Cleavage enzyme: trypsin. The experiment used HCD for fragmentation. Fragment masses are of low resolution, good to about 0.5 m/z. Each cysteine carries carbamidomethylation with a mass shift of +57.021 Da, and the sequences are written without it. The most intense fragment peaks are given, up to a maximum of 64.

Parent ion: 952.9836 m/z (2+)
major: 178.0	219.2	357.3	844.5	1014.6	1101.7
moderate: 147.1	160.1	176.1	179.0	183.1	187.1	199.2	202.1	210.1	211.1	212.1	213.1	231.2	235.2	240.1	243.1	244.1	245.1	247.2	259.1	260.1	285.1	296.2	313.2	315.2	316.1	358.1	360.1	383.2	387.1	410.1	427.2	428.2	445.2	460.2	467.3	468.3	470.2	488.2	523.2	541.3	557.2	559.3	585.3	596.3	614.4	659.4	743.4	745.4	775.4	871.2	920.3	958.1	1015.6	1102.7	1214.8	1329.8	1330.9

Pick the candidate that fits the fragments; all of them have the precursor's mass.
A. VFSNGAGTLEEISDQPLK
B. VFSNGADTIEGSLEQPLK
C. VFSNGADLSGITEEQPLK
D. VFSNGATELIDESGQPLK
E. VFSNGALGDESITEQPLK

Option C. The counts of b and y ions that match are 5 for A, 9 for B, 11 for C, 6 for D and 7 for E.

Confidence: 99%
Assignments: [(147.1, "y1 +K"), (260.1, "y2 +L"), (357.3, "y3 +P"), (614.4, "y5 +EQ"), (743.4, "y6 +E"), (844.5, "y7 +T"), (1014.6, "y9 +GI"), (1101.7, "y10 +S"), (1214.8, "y11 +L"), (1329.8, "y12 +D"), (247.2, "b2 +VF"), (467.3, "y4-H2O"), (468.3, "y4-NH3"), (596.3, "y5-H2O"), (488.2, "b5-NH3"), (559.3, "b6-NH3"), (219.2, "a2"), (358.1, "y3 iso1"), (1015.6, "y9 iso1"), (1102.7, "y10 iso1"), (1330.9, "y12 iso1")]